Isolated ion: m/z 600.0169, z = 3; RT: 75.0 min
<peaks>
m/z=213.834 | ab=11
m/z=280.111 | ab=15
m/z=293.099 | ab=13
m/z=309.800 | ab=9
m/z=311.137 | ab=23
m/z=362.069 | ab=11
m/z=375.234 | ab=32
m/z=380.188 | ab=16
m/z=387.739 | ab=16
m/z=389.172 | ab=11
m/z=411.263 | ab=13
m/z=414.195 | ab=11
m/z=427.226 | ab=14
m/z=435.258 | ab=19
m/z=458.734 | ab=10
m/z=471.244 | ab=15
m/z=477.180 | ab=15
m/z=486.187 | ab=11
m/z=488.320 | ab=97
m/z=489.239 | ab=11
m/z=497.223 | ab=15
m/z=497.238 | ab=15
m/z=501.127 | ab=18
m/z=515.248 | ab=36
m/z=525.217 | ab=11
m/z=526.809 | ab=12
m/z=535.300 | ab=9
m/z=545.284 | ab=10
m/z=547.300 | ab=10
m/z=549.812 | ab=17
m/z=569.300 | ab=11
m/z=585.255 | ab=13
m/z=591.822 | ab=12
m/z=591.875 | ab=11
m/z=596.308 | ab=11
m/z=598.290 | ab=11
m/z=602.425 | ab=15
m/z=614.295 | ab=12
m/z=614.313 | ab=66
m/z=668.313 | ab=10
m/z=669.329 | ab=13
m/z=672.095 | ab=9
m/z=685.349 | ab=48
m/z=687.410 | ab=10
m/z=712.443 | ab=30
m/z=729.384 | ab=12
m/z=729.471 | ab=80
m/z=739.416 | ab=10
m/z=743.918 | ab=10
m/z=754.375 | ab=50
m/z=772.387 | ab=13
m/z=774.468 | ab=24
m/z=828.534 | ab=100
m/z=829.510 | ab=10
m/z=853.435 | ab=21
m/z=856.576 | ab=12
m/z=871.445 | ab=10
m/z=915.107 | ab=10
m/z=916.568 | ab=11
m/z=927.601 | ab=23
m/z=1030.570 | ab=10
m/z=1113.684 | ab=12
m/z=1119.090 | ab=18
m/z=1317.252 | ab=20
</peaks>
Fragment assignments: 375.234 (y3+), 488.320 (y4+), 729.471 (y6+), 828.534 (y7+), 927.601 (y8+), 1113.684 (y10+), 515.248 (b4+), 614.313 (b5+), 685.349 (b6+), 772.387 (b7+), 871.445 (b8+), 712.443 (y6-NH3+), 497.238 (b4-H2O+), 596.308 (b5-H2O+), 668.313 (b6-NH3+), 754.375 (b7-H2O+), 853.435 (b8-H2O+)
Assignment: (cam)-LNTEVASVVVQLLSIR - leaning, 75%; or another sequence or form - doubtful, 25%
Observed mass: 1797.029 Da

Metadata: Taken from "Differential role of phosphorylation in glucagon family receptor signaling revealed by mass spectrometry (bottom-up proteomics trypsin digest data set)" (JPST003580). Sample: Homo sapiens. Sample details: strain: FreeStyle 293-F; material: cells; treatment: glucagon (1-29); dose: 1 µM; time: 10 min. The proteins had been digested by trypsin.